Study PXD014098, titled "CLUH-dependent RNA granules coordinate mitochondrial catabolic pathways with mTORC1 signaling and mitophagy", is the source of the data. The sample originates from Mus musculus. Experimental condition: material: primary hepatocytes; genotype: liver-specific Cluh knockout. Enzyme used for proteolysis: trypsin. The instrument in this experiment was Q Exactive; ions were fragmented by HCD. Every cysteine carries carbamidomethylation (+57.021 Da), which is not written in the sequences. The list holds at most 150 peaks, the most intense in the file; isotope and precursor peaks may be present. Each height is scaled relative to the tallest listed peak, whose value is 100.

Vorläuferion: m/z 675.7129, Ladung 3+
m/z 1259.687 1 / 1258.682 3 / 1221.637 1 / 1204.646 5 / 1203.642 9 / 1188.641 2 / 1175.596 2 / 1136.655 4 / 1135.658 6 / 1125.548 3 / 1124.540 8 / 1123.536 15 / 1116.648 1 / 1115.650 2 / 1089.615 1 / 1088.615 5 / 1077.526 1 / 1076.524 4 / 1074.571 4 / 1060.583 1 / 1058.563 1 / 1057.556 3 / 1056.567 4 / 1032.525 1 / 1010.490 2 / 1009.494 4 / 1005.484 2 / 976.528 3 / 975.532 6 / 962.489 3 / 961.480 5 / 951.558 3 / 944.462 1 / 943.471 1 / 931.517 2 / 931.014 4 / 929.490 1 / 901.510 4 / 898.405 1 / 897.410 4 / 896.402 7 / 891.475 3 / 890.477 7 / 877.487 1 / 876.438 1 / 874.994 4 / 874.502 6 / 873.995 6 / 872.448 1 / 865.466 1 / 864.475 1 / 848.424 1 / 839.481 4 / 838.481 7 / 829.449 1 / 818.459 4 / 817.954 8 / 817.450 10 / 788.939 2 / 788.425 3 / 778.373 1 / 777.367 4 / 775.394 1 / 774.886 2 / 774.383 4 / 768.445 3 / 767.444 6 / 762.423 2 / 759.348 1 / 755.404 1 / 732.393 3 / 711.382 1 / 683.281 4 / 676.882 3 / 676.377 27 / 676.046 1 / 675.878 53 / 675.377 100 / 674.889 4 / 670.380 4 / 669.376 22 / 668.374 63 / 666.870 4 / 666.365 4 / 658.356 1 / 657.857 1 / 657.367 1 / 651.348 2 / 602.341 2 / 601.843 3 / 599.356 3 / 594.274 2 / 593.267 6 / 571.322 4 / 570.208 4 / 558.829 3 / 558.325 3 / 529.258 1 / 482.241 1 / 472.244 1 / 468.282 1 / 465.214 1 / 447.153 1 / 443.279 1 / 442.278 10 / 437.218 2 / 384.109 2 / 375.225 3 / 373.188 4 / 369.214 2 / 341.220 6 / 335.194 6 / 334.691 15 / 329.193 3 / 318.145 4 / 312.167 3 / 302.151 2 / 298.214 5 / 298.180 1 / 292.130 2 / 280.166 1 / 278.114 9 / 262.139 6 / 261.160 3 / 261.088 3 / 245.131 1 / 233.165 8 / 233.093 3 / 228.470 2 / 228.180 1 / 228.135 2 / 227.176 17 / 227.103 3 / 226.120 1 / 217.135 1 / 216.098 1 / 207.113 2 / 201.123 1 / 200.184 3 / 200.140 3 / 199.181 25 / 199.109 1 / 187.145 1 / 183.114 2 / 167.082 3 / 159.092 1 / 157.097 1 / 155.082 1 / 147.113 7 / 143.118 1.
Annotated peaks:
155.082,internal PG
183.114,internal SL-H2O
199.109,internal PE-CO
199.181,a2
200.184,a2 M+1
201.123,internal SL
226.120,internal QP
227.103,internal PE
227.176,b2
228.180,b2 M+1
280.166,internal PSL-H2O
292.130,internal YQ
298.180,internal PSL
298.214,b3
302.151,internal PGF
312.167,y3-NH3
329.193,y3
334.691,y6 2+
335.194,y6 2+ M+1
369.214,internal PSLA
373.188,internal APGF
375.225,y7-H2O 2+
442.278,y4
443.279,y4 M+1
465.214,internal PGFY
468.282,internal PSLAV
571.322,y5
599.356,b6
651.348,y6-NH3
668.374,y6
669.376,y6 M+1
670.380,y6 M+2
762.423,b7
767.444,y7
768.445,y7 M+1
838.481,y8
839.481,y8 M+1
890.477,b8
891.475,b8 M+1
951.558,y9
1056.567,b10-H2O
1074.571,b10
1135.658,y11
1136.655,y11 M+1
1258.682,b12
1259.687,b12 M+1
Sequence: LLAPGFYQPSLAVPELPRG
Assignment confidence: 0.99
Mods: none | Molecular formula: C96H149N23O25 | Monoisotopic mass: 2024.1095 Da | Matched intensity: 36% | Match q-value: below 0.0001 | Protein: Mitochondrial coenzyme A diphosphatase NUDT8 (Nudt8, Q9CR24) | Residues: 192-210 | Species: Mus musculus | Order not fixed by the main ion series: P4-F6, P9-S10, P17-G19
Likely also present: FLSQPFQVAEVFTGHMGK/3 at m/z 675.01, with y1 147.113, b2 261.160, y5 529.258, y8 876.438, y9 1005.484, y10 1076.524, y11 1175.596